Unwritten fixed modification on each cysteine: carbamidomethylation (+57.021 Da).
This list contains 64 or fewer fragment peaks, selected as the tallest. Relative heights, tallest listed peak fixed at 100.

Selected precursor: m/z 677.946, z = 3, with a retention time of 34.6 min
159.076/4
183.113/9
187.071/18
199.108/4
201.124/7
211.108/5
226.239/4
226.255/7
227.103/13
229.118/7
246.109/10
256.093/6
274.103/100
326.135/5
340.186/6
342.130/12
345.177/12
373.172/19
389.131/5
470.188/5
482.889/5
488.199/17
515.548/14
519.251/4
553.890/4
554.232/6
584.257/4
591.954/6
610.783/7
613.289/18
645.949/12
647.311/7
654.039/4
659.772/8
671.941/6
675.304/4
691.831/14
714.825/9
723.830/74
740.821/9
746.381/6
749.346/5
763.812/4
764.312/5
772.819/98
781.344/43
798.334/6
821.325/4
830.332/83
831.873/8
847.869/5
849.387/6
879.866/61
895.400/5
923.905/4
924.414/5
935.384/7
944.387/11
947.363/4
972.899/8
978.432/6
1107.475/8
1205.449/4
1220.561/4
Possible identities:
  SGEVDPEIEESES(ph)M(ox)NRK: 0.60
  SGEVDPEIEES(ph)ESM(ox)NRK: 0.40
Same sequence; the site is what is uncertain.
Ions assigned for the leading candidate: 274.10 b3, 772.82 y12(2+), 830.33 y13(2+), 723.83 y12-98(2+), 879.87 y14(2+), 781.34 y13-98(2+), 373.17 b4, 187.07 int. GE, 488.20 b5, 227.10 int. PE, 342.13 int. DPE, 345.18 a4, 944.39 y15(2+), 246.11 a3, 740.82 y12-64(2+), 972.90 y16(2+), 1107.48 y9-98, 659.77 y10(2+), 201.12 int. EV-28, 229.12 int. EV, 610.78 y10-98(2+), 935.38 y15-18(2+), 671.94 p-18(3+), 978.43 y8-98, 798.33 y13-64(2+), 340.19 int. PEI, 256.09 b3-18, 849.39 y7-98, 211.11 int. EV-18, 764.31 y12-17(2+), 470.19 b5-18, 895.40 y15-98(2+), 924.41 y16-98(2+) iso1, 847.87 y14-64(2+), 199.11 int. PE-28, 821.33 y13-18(2+), 1220.56 y10-98, 675.30 y11-98(2+), 947.36 y7, 159.08 int. GE-28, 1205.45 y9, 763.81 y12-18(2+), 923.91 y16-98(2+)

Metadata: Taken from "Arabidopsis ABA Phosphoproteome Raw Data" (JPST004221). In terms of species, the sample is from Arabidopsis thaliana. The protein sample was treated with trypsin for digestion. Tandem mass spectra were obtained on Q Exactive by means of HCD fragmentation.